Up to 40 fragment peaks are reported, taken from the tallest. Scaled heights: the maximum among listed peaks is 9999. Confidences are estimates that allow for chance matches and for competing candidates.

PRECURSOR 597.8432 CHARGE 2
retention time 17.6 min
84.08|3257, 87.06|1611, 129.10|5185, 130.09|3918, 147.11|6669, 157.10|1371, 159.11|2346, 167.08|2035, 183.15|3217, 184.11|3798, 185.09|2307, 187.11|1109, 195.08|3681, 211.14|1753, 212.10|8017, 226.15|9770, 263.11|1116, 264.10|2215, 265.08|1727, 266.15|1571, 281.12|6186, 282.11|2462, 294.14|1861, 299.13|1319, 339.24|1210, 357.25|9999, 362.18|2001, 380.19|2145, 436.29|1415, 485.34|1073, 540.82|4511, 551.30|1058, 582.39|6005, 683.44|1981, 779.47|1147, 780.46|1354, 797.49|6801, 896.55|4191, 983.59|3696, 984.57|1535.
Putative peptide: NPSVNTPKPIK
Confidence: 99%
Mods: none | Mass error: -4.2 ppm | Intensity explained: 90% | Cleavages seen: 9 of 10 | Protein's organism: Nitrospira moscoviensis | Neutral mass: 1193.672 Da
Peak identities:
84.08 → immonium K-NH3
87.06 → a1
129.10 → y1-H2O
130.09 → y1-NH3
147.11 → y1
157.10 → internal PS-CO
159.11 → internal SV-CO
167.08 → internal PS-H2O
183.15 → internal PI-CO
184.11 → a2
185.09 → internal PS
187.11 → internal SV
195.08 → b2-NH3
211.14 → internal PI
212.10 → b2
226.15 → internal PK
281.12 → b3-H2O
282.11 → b3-NH3
299.13 → b3
339.24 → y3-H2O
357.25 → y3
380.19 → b4-H2O
436.29 → internal PKPI
485.34 → y4
540.82 → y10(2+)
582.39 → y5
683.44 → y6
779.47 → y7-H2O
780.46 → y7-NH3
797.49 → y7
896.55 → y8
983.59 → y9

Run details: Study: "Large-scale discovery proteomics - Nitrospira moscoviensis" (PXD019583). Sample source (organism): Nitrospira moscoviensis. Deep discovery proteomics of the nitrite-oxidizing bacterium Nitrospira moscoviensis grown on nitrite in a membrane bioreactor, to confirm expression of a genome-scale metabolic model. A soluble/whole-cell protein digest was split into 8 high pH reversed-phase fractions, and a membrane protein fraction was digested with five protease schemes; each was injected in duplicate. The sample: run type: fraction series; strain: M-1; genome: NZ_CP011801.1; material: cells; medium: NOB mineral salts medium with nitrite; setting: membrane bioreactor, steady state; extract: soluble protein fraction, high pH reversed-phase fractionated; fraction: high pH fraction 3. The digesting enzyme was trypsin. The instrument in this experiment was Q Exactive.